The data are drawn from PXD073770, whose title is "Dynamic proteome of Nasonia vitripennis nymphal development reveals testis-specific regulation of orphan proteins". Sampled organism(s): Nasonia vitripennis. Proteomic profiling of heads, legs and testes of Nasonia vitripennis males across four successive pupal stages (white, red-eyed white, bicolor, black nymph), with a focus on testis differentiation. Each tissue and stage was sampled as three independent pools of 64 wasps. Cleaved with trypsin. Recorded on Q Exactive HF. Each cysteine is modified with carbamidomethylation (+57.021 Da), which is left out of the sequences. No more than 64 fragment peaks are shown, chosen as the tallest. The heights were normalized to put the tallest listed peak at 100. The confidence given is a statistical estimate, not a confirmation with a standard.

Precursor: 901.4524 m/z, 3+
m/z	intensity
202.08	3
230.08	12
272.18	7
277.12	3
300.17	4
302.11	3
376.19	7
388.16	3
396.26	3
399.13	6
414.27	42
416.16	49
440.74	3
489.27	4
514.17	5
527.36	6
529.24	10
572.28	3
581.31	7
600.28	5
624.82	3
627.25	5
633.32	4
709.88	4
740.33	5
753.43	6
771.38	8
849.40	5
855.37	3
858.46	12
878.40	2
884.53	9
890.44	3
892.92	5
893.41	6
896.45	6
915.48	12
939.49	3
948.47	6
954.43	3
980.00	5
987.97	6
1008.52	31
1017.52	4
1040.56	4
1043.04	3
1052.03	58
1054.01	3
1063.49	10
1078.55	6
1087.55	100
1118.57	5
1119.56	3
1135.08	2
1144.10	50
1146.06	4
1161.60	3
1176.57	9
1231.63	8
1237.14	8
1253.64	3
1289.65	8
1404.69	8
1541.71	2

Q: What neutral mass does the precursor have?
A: It is 2701.335 Da, since (m/z − 1.00728) × 3 gives that value.

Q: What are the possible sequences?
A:
1) NDWLASGENPSLGLSPPSPGGPGSRPR, probability 0.90

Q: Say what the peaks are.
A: a2+ (202.08); b2+ (230.08); y2+ (272.18); int. WL (300.17); int. DW (302.11); a3+ (388.16); b3-NH3+ (399.13); b3+ (416.16); y9++ (440.74); b4+ (529.24); y12++ (581.31); b5+ (600.28); y13++ (624.82); y15++ (709.88); b8-H2O+ (855.37); y18++ (858.46); y19++ (915.48); y20++ (980.00); y21++ (1008.52); y22-H2O++ (1043.04); y22++ (1052.03); y23-H2O++ (1078.55); y23++ (1087.55); y24-H2O++ (1135.08); y24++ (1144.10); y12+ (1161.60); y13-NH3+ (1231.63); y25++ (1237.14); b15+ (1541.71)

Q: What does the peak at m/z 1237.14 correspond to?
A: m/z 1237.14 is identified as y25++, representing the last 25 residues (WLASGENPSLGLSPPSPGGPGSRPR), charge 2+.